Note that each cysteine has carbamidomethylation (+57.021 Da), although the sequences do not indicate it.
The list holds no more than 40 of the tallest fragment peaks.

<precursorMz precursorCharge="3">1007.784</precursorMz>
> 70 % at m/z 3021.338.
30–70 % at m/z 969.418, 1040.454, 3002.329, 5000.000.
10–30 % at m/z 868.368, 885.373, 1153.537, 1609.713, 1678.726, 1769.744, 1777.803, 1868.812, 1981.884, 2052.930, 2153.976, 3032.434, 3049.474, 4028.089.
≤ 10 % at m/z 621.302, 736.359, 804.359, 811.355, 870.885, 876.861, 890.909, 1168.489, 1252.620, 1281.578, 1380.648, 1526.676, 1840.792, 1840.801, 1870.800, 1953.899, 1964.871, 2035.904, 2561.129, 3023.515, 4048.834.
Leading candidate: AHDSPINCLCIVDNCVLATGDDDGYVK
Confidence in the match: fairly high, 90%
Backbone bonds with an ion: 12 of 26 | Neutral mass: 3020.330 Da | Residues the ladder does not order: A1-I6, N7-C10, D21-K27
Peaks accounted for: b6 621.30, y7 811.36, y8 868.37, y16++ 870.89, b15-NH3++ 876.86, b15++ 885.37, y9 969.42, y10 1040.45, y11 1153.54, b10 1168.49, y12 1252.62, b11 1281.58, b12 1380.65, y14 1526.68, b14 1609.71, b15 1769.74, b16 1868.81, a17 1953.90, b17-NH3 1964.87, b17 1981.88, b18-NH3 2035.90, b18 2052.93, b19 2153.98, prec 3021.34

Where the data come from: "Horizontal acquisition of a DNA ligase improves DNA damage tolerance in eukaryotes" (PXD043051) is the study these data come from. The sample is from Adineta vaga. The sample: material: whole animal soluble protein extract. Cleaved with trypsin. Mass spectrometer: timsTOF Pro.